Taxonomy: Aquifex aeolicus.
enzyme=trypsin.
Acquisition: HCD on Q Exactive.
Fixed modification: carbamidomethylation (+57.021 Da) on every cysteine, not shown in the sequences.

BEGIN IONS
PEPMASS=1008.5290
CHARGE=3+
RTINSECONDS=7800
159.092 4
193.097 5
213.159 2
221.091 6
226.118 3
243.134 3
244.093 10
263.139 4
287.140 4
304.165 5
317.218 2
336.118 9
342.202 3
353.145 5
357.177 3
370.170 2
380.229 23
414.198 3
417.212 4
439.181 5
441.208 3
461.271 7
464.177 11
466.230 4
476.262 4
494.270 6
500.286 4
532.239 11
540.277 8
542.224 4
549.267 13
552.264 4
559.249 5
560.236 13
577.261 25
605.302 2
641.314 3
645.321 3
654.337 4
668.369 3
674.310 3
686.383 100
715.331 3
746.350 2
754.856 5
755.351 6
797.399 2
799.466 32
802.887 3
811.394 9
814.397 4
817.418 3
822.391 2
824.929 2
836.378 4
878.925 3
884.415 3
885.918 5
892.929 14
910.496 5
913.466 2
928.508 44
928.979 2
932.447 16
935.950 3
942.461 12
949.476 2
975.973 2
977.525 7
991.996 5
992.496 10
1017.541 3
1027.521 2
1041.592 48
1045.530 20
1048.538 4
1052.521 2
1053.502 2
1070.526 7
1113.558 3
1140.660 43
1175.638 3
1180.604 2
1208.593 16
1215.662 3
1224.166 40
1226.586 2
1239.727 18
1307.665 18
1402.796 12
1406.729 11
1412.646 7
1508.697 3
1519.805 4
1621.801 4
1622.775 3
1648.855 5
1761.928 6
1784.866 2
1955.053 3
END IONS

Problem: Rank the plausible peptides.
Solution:
1. GYDQLPPGKNPPEDIYVVIEIPQGSAVK [firm, 99%]

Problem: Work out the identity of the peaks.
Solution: 686.38 y7, 1041.59 y10, 928.51 y9, 1140.66 y11, 1224.17 y23^2, 799.47 y8, 577.26 b5, 380.23 PPGK internal, 1239.73 y12, 892.93 b16^2, 560.24 b5-17, 549.27 a5, 1402.80 y13, 942.46 b17^2, 464.18 b4, 992.50 b18^2 M+1, 244.09 DQ internal, 811.39 b15^2, 336.12 b3, 540.28 PQGSAV internal, 1070.53 b10, 461.27 y5, 977.53 y18^2, 494.27 PPGKN internal, 221.09 b2, 755.35 b14^2 M+1, 992.00 b18^2, 910.50 y9-18, 193.10 a2, 559.25 b5-18, 439.18 PPED internal, 754.86 b14^2, 1621.80 b15, 552.26 PPEDI internal, 1048.54 b19^2, 263.14 YV internal, 1215.66 y23-17^2, 884.42 b16-17^2, 715.33 PPEDIY internal, 243.13 IE internal, 668.37 y7-18, 674.31 b6, 1508.70 b14, 342.20 VIE internal, 1175.64 y22^2, 441.21 PQGSA internal, 357.18 DQL internal, 226.12 PQ internal, 802.89 b15-17^2, 1784.87 b16, 213.16 VI internal, 317.22 y3, 370.17 PQGS internal, 1052.52 b10-18, 1053.50 b10-17

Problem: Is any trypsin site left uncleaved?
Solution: The peptide has 1, after K9.

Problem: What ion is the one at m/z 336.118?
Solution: It is b3 at m/z 336.118: the first 3 residues (GYD), charge 1+.

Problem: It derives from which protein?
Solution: Inorganic pyrophosphatase (ppa, O67501), residues 2 to 29.

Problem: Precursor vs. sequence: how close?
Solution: Calculated m/z 1008.5290 implies an error of 0.0 ppm.